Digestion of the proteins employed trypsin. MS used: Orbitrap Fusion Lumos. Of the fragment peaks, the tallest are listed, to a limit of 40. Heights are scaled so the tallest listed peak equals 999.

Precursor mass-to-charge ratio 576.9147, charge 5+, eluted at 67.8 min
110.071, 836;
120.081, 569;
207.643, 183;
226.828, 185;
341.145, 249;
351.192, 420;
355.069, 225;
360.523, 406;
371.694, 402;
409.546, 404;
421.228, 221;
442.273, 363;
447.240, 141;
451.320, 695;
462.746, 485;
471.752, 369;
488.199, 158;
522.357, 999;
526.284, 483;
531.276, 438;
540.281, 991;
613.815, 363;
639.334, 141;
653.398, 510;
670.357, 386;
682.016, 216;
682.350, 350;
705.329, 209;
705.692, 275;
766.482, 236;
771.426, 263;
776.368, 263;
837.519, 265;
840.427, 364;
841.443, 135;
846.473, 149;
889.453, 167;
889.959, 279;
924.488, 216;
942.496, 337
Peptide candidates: {"(tmtpro)-HQGDVTHFLPENVHQALMAK(tmtpro)": "high"}
PTMs: a TMTpro tag on the N-terminus and a TMTpro tag on K20; Formula: C116[13C]14H204N32[15N]4O35S; Calculated monoisotopic mass: 2879.5362 Da; Precursor mass error: +0.3 ppm; Bond coverage: 15 of 19; Neutral mass: 2879.537 Da
Explained peaks: 110.07 imm H | 120.08 imm F | 341.15 internal PEN | 360.52 b7 3+ | 371.69 b4 2+ | 409.55 b8 3+ | 421.23 b5 2+ | 442.27 b1 | 447.24 b9 3+ | 451.32 y1 | 462.75 b6-H2O 2+ | 471.75 b6 2+ | 522.36 y2 | 531.28 b7-H2O 2+ | 540.28 b7 2+ | 613.82 b8 2+ | 639.33 b14 3+ | 653.40 y3 | 670.36 b9 2+ | 682.02 b15 3+ | 682.35 b15 3+ M+1 | 705.33 internal PENVHQ | 705.69 b16 3+ | 766.48 y4 | 771.43 y11 2+ | 837.52 y5 | 840.43 b12 2+ | 841.44 b5 | 889.96 b13 2+ | 924.49 b6-H2O | 942.50 b6